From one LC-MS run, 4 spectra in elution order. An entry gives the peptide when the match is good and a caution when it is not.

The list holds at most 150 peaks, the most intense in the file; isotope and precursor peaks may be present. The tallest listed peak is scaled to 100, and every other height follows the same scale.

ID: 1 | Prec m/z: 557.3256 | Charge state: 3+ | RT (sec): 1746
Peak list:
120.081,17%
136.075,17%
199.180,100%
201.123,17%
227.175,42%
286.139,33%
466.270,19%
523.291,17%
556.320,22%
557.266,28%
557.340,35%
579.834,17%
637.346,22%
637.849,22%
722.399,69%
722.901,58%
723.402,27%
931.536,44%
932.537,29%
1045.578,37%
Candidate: IIAVDINPAKFEIAR
Assignment confidence: 90%
Close rivals: none in contention
Modified residues: none
Chemical formula: C77H128N20O21
Cleavages seen: 5 of 14
Residues the ladder does not order: A3-V4, P8-R15
Peak assignments: imm. F = 120.08 | a2 = 199.18 | b2 = 227.18 | internal AVD = 286.14 | y8²⁺ = 466.27 | y9²⁺ = 523.29 | y10²⁺ = 579.83 | y11²⁺ = 637.35 | y11²⁺ iso1 = 637.85 | y13²⁺ = 722.40 | y13²⁺ iso1 = 722.90 | y13²⁺ iso2 = 723.40 | y8 = 931.54 | y8 iso1 = 932.54 | y9 = 1045.58

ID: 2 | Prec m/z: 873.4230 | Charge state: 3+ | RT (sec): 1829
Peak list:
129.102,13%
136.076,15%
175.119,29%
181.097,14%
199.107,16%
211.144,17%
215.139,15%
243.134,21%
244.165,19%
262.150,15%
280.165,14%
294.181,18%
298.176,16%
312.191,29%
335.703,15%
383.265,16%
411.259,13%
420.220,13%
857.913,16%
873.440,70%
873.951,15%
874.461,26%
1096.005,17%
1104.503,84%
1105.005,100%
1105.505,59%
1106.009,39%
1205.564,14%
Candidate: LPTVPEGDYWSC(cam)LVDTDRPELR
Assignment confidence: 60%
Close rivals: none in contention
Peak assignments: imm. Y = 136.08 | y1 = 175.12 | internal PT-H2O = 181.10 | internal PT = 199.11 | b2 = 211.14 | internal EL-CO = 215.14 | internal EL = 243.13 | internal PTV-H2O = 280.17 | b3-H2O = 294.18 | internal PTV = 298.18 | b3 = 312.19 | y5²⁺ = 335.70 | a4 = 383.27 | b4 = 411.26 | y18²⁺ = 1104.50 | y18²⁺ iso1 = 1105.01 | y18²⁺ iso2 = 1105.51 | y18²⁺ iso3 = 1106.01

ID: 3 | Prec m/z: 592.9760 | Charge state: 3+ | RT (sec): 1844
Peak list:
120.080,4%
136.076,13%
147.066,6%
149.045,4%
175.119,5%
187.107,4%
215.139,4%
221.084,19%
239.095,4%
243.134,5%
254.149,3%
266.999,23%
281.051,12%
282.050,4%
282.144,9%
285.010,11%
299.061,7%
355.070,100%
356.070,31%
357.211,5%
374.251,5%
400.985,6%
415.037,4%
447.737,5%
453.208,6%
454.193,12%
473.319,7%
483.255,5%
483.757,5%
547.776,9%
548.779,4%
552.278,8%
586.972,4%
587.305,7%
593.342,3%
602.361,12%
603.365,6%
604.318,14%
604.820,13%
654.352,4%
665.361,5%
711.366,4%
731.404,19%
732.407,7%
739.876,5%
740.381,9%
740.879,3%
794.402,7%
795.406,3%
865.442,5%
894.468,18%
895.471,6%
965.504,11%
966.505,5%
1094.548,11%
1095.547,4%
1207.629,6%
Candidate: QGLGDVIEAYEEVAKR
Assignment confidence: 99%
Close rivals: none in contention
Modified residues: none
Chemical formula: C77H125N21O27
Cleavages seen: 11 of 15
Residues the ladder does not order: Q1-L3, D5-V6, A14-K15
Peak assignments: imm. Y = 136.08 | y1 = 175.12 | internal IE-CO = 215.14 | internal IE = 243.13 | b3-NH3 = 282.14 | y3 = 374.25 | y7²⁺ = 447.74 | b5-H2O = 453.21 | b5-NH3 = 454.19 | y4 = 473.32 | y8²⁺ = 483.26 | y8²⁺ iso1 = 483.76 | y9²⁺ = 547.78 | b6-H2O = 552.28 | parent-H2O³⁺ = 586.97 | parent-NH3³⁺ = 587.31 | y5 = 602.36 | y5 iso1 = 603.37 | y10²⁺ = 604.32 | y10²⁺ iso1 = 604.82 | b7-H2O = 665.36 | y12²⁺ = 711.37 | y6 = 731.40 | y6 iso1 = 732.41 | y13²⁺ = 739.88 | b8-H2O = 794.40 | b8-H2O iso1 = 795.41 | b9-H2O = 865.44 | y7 = 894.47 | y7 iso1 = 895.47 | y8 = 965.50 | y8 iso1 = 966.51 | y9 = 1094.55 | y9 iso1 = 1095.55 | y10 = 1207.63

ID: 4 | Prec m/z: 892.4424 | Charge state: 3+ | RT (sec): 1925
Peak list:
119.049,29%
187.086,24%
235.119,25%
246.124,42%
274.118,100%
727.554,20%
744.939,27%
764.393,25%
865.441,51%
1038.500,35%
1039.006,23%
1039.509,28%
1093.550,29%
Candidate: SWLNVPHVTQFDSADITELEAFR
Assignment confidence: 60%
Close rivals: none in contention
Peak assignments: internal PH = 235.12 | a2 = 246.12 | b2 = 274.12 | y6 = 764.39 | y7 = 865.44 | y18²⁺ = 1038.50 | y18²⁺ iso1 = 1039.01 | y18²⁺ iso2 = 1039.51 | y9 = 1093.55

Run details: Metaproteomic analysis of biological traces recovered from historical garments to identify proteins from humans, microbes and other organisms. Thirteen textile samples were analysed. Conditions of this sample: material: biological traces on historical clothing; extract: SDS-PAGE single band, trypsin digest. The sample was digested using trypsin. Data acquired on Orbitrap Astral.